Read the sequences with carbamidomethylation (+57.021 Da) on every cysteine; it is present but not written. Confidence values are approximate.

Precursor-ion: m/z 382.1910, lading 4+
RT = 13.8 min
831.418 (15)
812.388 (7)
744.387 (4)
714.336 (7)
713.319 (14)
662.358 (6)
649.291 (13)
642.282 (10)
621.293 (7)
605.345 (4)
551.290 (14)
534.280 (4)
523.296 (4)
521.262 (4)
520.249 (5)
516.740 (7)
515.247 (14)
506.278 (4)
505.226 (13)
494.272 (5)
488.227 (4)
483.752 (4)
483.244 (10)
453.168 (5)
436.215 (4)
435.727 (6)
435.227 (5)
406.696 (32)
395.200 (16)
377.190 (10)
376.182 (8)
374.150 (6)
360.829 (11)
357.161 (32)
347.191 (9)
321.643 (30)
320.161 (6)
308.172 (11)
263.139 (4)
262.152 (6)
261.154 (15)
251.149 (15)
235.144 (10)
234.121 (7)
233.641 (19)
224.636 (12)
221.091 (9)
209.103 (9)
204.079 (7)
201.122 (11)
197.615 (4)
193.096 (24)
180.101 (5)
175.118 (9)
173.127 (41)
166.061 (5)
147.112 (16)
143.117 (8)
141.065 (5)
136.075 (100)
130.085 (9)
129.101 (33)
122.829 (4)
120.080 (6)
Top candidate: LHGSVGYVAHEN[+0.9840]GGK
Probability correct: 99%
Mods: deamidation on N12 | Formula: C66H100N20O22 | Monoisotopic mass: 1524.7321 Da | Error: +1.8 ppm | Explained intensity: 62% | Backbone bonds with an ion: 12 of 14 | From protein: Lupus La protein (ssb-1, O01806)
Explained peaks: 129.101 (y1-H2O), 130.085 (y1-NH3), 136.075 (immonium Y), 147.112 (y1), 193.096 (internal GY-CO), 209.103 (internal AH), 221.091 (internal GY), 235.144 (internal YV-CO), 251.149 (b2), 261.154 (y3), 263.139 (internal YV), 308.172 (b3), 320.161 (internal VGY), 321.643 (y6++), 357.161 (y7++), 376.182 (y4), 377.190 (b4-H2O), 395.200 (b4), 406.696 (y8++), 453.168 (internal AHEN[+0.9840]), 488.227 (y9++), 494.272 (b5), 505.226 (y5), 516.740 (y10++), 523.296 (a6), 551.290 (b6), 642.282 (y6), 713.319 (y7), 812.388 (y8)

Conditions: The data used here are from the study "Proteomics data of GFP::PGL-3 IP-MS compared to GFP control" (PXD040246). The sample originates from Caenorhabditis elegans. Sample conditions: material: embryos; treatment: heat stress (26 °C); extract: GFP-Trap immunoprecipitation. The enzyme used for digestion was trypsin. Instrument: Orbitrap Exploris 480, HCD.